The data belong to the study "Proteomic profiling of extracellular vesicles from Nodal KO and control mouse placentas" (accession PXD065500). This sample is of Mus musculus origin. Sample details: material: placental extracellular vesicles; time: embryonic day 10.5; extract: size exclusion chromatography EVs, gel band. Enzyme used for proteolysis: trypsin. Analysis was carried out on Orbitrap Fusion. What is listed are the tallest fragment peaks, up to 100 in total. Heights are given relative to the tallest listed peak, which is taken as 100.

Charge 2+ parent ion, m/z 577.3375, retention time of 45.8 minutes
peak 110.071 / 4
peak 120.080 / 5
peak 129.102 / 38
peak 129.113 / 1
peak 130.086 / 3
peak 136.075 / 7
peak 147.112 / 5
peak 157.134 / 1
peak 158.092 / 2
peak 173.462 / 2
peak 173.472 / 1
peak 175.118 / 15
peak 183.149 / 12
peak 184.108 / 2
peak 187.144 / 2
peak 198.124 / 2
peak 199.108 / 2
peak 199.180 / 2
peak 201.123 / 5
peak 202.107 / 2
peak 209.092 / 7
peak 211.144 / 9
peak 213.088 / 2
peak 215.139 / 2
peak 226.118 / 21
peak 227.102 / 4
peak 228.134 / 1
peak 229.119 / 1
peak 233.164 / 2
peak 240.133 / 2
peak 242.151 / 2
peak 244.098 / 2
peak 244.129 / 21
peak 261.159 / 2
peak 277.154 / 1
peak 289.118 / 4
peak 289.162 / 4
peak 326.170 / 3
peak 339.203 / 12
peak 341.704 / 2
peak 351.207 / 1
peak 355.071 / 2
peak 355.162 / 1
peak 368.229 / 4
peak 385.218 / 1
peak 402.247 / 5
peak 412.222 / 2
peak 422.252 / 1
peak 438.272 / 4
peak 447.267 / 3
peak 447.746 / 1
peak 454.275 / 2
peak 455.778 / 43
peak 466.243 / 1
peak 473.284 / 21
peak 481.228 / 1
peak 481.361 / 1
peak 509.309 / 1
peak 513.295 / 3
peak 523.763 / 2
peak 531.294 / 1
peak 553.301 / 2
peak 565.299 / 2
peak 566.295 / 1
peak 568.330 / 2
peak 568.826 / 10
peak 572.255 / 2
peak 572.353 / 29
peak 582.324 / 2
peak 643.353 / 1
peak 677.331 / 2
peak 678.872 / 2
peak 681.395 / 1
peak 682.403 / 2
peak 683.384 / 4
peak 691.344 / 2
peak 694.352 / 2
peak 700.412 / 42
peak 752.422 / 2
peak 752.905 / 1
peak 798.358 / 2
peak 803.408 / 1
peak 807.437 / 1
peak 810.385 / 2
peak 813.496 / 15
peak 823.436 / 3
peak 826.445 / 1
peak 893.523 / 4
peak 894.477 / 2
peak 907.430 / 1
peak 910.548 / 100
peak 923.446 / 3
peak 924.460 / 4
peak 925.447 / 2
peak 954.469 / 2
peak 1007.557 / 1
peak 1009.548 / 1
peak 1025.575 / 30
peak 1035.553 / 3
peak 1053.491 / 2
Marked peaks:
* 175.118 = y1 +R
* 289.162 = y2 +N
* 402.247 = y3 +L
* 473.284 = y4 +A
* 572.353 = y5 +V
* 700.412 = y6 +Q
* 813.496 = y7 +L
* 910.548 = y8 +P
* 455.778 = y8++
* 1025.575 = y9 +D
* 513.295 = y9++
* 244.129 = b2 +KD
* 582.324 = b5 +PLQ
* 681.395 = b6 +V
* 158.092 = y1-NH3
* 385.218 = y3-NH3
* 683.384 = y6-NH3
* 893.523 = y8-NH3
* 447.267 = y8-NH3++
* 1007.557 = y9-H2O
* 226.118 = b2-H2O
* 227.102 = b2-NH3
* 565.299 = b5-NH3
* 568.330 = prec-H2O++
* 568.826 = prec-NH3++
* 183.149 = PL-CO internal
* 211.144 = PL internal
* 213.088 = DP internal
* 228.134 = QV internal
* 242.151 = LQ internal
* 326.170 = DPL internal
* 339.203 = PLQ internal
* 438.272 = PLQV internal
* 509.309 = PLQVA internal
* 129.113 = immonium R
* 566.295 = b5-NH3 iso1
Best hit: KDPLQVALNR (high, 99%)
Mods: none; Bonds covered: 9 of 9; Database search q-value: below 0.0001; Protein: Mas-related G-protein coupled receptor member G (Mrgprg, Q91ZB5); Taxon: Mus musculus